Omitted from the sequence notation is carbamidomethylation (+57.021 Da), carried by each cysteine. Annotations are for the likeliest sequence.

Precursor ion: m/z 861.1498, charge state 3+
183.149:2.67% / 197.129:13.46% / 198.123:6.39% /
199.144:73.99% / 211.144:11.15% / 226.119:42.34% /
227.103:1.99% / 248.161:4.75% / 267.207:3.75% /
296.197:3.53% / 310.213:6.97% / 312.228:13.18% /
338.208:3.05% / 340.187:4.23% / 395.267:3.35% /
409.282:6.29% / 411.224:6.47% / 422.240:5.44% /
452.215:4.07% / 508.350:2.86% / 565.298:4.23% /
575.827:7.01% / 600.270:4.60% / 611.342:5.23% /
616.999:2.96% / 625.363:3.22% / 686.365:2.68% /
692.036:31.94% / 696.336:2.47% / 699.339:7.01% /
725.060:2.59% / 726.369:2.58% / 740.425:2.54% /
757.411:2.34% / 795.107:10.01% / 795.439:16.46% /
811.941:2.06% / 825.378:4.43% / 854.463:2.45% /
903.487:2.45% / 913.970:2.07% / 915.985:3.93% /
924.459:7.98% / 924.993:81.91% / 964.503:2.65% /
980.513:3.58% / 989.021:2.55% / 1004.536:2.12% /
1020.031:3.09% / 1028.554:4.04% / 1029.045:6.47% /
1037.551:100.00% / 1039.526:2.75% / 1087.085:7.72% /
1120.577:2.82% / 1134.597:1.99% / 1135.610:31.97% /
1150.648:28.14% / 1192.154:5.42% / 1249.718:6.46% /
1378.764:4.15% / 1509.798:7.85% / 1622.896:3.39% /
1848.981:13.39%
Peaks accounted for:
y_2 +TK: 248.161
y_3 +Y: 411.224
y_5 +TV: 611.342
y_6 +D: 726.369
y_7 +K: 854.463
y_10 +PKA: 1150.648
y_10^2+: 575.827
y_11 +V: 1249.718
y_11^2+: 625.363
y_12 +E: 1378.764
y_13 +M: 1509.798
y_14 +I: 1622.896
y_14^2+: 811.941
y_16 +PE: 1848.981
y_16^2+: 924.993
y_17^2+ +Q: 989.021
y_18^2+ +P: 1037.551
y_19^2+ +V: 1087.085
y_20^2+ +P: 1135.610
y_20^3+: 757.411
y_21^2+ +L: 1192.154
y_21^3+: 795.107
b_2 +VV: 199.144
b_3 +L: 312.228
b_4 +P: 409.282
b_5 +V: 508.350
y_16-H2O^2+: 915.985
y_17-NH3^2+: 980.513
y_18-H2O^2+: 1028.554
y_18-NH3^2+: 1029.045
LP-CO internal: 183.149
PV internal: 197.129
PQ-CO internal: 198.123
LP internal: 211.144
PQ internal: 226.119
PE internal: 227.103
VLP internal: 310.213
PEI internal: 340.187
PVPQ internal: 422.240
PQPE internal: 452.215
PQPEI internal: 565.298
PEIME internal: 600.270
PQPEIM internal: 696.336
PEIMEV internal: 699.339
y_21^3+ isotope: 795.439
Peptide: VVLPVPQPEIMEVPKAKDTVYTK (near certain, 99%)
Mods: none
Molecular formula: C119H197N27O34S
Calculated monoisotopic mass: 2580.4237 Da
Error: +1.5 ppm
Intensity explained: 87%
From protein: Beta-casein (CSN2, P05814)
Residues: 89-111
Measured neutral mass: 2580.428 Da

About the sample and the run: Species sampled: Homo sapiens. Sample details: material: breast milk. The spectra were recorded with HCD fragmentation.